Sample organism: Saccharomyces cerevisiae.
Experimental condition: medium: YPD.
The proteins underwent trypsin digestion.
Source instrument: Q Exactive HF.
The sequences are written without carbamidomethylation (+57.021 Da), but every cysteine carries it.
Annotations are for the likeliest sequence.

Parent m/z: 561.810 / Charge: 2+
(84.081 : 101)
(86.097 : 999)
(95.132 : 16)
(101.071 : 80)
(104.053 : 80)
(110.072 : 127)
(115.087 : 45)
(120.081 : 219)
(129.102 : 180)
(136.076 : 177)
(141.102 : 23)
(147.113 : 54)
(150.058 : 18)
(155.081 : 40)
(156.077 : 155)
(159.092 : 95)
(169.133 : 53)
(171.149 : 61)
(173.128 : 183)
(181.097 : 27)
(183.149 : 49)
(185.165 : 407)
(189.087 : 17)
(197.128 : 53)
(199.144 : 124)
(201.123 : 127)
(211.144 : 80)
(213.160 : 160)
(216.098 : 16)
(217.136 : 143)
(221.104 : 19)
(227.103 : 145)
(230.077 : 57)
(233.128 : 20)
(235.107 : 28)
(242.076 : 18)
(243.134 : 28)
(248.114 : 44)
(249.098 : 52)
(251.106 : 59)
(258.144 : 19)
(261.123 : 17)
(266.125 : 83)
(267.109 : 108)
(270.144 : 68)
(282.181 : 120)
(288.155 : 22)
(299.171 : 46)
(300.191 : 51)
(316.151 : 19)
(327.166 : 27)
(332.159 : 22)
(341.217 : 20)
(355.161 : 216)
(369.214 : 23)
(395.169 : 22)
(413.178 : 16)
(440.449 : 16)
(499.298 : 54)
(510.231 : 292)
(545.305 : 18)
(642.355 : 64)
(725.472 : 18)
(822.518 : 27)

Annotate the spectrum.
156.077: y1 +H
413.178: y3 +EQ
510.231: y4 +P
213.160: b2 +IV
300.191: b3 +S
266.125: y2-H2O
267.109: y2-NH3
395.169: y3-H2O
282.181: b3-H2O
185.165: a2
173.128: SI-CO internal
183.149: IP-CO internal
201.123: SI internal
211.144: IP internal
227.103: PE internal
270.144: SIS-H2O internal
288.155: SIS internal
355.161: PEQ internal
86.097: imm L/I
101.071: imm Q
110.072: imm H

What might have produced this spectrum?
IVSISIPEQH
How sure: very strong, 98%
Close rivals: none close